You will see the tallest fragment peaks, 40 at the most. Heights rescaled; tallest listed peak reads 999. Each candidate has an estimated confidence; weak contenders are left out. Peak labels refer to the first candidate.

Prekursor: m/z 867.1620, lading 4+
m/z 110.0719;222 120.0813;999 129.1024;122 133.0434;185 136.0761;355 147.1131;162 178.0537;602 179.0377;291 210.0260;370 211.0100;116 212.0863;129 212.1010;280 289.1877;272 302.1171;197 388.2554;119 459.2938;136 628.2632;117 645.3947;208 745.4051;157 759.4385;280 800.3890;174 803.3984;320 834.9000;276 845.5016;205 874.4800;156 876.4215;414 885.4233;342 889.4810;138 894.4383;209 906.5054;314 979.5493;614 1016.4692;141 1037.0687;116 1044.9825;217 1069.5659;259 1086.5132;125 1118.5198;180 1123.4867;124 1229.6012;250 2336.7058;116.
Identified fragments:
147.1131 → y1
289.1877 → y3
388.2554 → y4
459.2938 → y5
645.3947 → y7
759.4385 → y8
906.5054 → y9
1069.5659 → y10
1229.6012 → y11
745.4051 → b7
800.3890 → b15^2
1016.4692 → b19^2
1044.9825 → b20^2
1118.5198 → b21^2
129.1024 → y1-18
889.4810 → y9-17
302.1171 → b3-18
834.9000 → b16-18^2
885.4233 → b17-18^2
110.0719 → imm H
120.0813 → imm F
133.0434 → imm C(cam)
136.0761 → imm Y
Assignment: N(+0.98)GFAVVRPPGHHAEESTPM(+15.99)GFC(+57.02)YFNSVAVAAK at M+1
Probability: 90%
Not ruled out: none close
Calculated mass: 3463.6078 Da
Bonds covered: 13 of 31
Protein match: Histone deacetylase 4 (HDAC4, P56524)
Position in protein: 792-823

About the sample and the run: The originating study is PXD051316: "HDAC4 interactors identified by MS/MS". The sample was obtained from Homo sapiens. The study investigates how HDAC4 forms a complex with HDAC1/HDAC2 to deacetylate H2BK120 and support homologous recombination DNA repair, and how HDAC4 degradation contributes to senescence. For interactor discovery, GFP-tagged HDAC4 was pulled down from leiomyosarcoma cell lysates with GFP-Trap beads (V5-Trap beads as control) and the co-purified proteins were identified by LC-MS/MS. Recorded for this sample: strain: SK-LMS-1; material: cell lysate; genotype: HDAC4-GFP expression; treatment: HDAC4-GFP pull-down (GFP-Trap beads); extract: immunoprecipitate, in-gel trypsin digest; method: nano LC-MS/MS, Top20 data-dependent acquisition. Digested with trypsin. Fragmented using HCD.